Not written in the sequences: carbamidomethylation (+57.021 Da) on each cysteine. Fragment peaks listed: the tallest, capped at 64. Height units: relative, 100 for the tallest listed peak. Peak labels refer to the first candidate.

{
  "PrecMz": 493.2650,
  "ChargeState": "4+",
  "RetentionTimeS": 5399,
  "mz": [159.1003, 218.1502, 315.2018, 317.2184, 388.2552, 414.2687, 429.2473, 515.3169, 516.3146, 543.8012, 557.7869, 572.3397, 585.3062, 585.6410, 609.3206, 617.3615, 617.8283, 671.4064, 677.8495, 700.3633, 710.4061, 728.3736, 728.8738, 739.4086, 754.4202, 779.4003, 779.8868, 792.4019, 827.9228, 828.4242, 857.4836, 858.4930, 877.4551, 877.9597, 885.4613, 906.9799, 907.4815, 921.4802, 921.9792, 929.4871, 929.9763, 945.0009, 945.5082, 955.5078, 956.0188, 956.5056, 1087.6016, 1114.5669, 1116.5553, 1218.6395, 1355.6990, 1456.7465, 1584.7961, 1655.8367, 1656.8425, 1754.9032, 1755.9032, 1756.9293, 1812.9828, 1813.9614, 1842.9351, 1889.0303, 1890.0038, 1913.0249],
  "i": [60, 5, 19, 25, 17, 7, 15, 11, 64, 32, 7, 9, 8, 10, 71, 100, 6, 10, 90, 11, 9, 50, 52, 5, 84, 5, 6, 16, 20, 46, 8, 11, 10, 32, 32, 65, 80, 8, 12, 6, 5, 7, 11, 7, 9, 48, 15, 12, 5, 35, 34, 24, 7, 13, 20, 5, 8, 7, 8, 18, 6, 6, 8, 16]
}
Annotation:
159.1003 z1 +R
315.2018 z2 +R
414.2687 z3 +V
515.3169 z4 +T
572.3397 z5 +G
671.4064 z6 +V
857.4836 z7 +W
429.2473 z7++
543.8012 z9++ +TQ
609.3206 z10++ +M
677.8495 z11++ +H
728.3736 z12++ +T
792.4019 z13++ +Q
827.9228 z14++ +A
877.4551 z15++ +V
585.3062 z15+++
218.1502 c2 +LS
317.2184 c3 +V
388.2552 c4 +A
516.3146 c5 +Q
617.3615 c6 +T
754.4202 c7 +H
885.4613 c8 +M
1114.5669 c10 +TQ
557.7869 c10++
700.3633 c12++ +WV
1456.7465 c13 +G
728.8738 c13++
779.4003 c14++ +T
1656.8425 c15 +V
906.9799 c16++ +R
858.4930 z7+H
1087.6016 z9+H
1218.6395 z10+H
1355.6990 z11+H
1584.7961 z13+H
1655.8367 z14+H
1754.9032 z15+H
585.6410 z15+++ M+1
907.4815 c16++ M+1
1755.9032 z15+H M+1
Top hit: LSVAQTHMTQWVGTVRR
Conf.: 99%
Close rivals: -
Modified residues: none | Theoretical neutral mass: 1969.0316 Da | Precursor mass error: -0.4 ppm | Intensity explained: 80% | Source protein: RIKEN cDNA 2900026A02 gene (2900026A02Rik, A0A1D5RLN6) | Taxon: Mus musculus | Measured neutral mass: 1969.031 Da

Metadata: Sample species: Mus musculus. Sample details: run type: fraction series; strain: C57BL/6; material: hippocampus; extract: synaptosome fraction; treatment: DSSO cross-linking; fraction: SCX fraction 19. Digest: trypsin. Fragmentation: ETD; instrument: LTQ Orbitrap Elite.